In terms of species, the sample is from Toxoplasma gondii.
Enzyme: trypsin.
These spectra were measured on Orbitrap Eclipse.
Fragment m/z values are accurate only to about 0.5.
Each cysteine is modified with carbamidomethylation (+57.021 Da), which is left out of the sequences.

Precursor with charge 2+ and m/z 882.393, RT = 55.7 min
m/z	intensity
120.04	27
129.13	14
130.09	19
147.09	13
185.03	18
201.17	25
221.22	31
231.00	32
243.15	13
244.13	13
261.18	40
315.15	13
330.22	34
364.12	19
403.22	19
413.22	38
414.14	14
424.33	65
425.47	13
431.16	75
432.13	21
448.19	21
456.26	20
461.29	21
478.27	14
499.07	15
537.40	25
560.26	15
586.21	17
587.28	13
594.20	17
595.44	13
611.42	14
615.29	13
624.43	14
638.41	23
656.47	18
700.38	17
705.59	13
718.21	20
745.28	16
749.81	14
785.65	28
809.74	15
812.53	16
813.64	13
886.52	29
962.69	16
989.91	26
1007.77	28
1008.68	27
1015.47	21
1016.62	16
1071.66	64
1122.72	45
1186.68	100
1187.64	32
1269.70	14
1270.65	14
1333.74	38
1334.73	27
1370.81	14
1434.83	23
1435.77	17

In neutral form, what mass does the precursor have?
In daltons, 1762.771, from (m/z − 1.00728) × 2.

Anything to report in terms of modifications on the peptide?
Yes. Modification list: oxidation on M10.

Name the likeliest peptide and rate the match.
{"DDVTFDGQTM(ox)TLYNK": "99%"}

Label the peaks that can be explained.
147.09 [y1 +K]; 261.18 [y2 +N]; 424.33 [y3 +Y]; 537.40 [y4 +L]; 638.41 [y5 +T]; 886.52 [y7 +TM(ox)]; 1071.66 [y9 +GQ]; 1186.68 [y10 +D]; 1333.74 [y11 +F]; 1434.83 [y12 +T]; 718.21 [y12 2+]; 231.00 [b2 +DD]; 330.22 [b3 +V]; 431.16 [b4 +T]; 129.13 [y1-H2O]; 130.09 [y1-NH3]; 243.15 [y2-H2O]; 244.13 [y2-NH3]; 413.22 [b4-H2O]; 560.26 [b5-H2O]; 403.22 [a4]; 120.04 [imm F]; 414.14 [b4-H2O isotope]; 425.47 [y3 isotope]; 432.13 [b4 isotope]; 1187.64 [y10 isotope]; 1334.73 [y11 isotope]; 1435.77 [y12 isotope]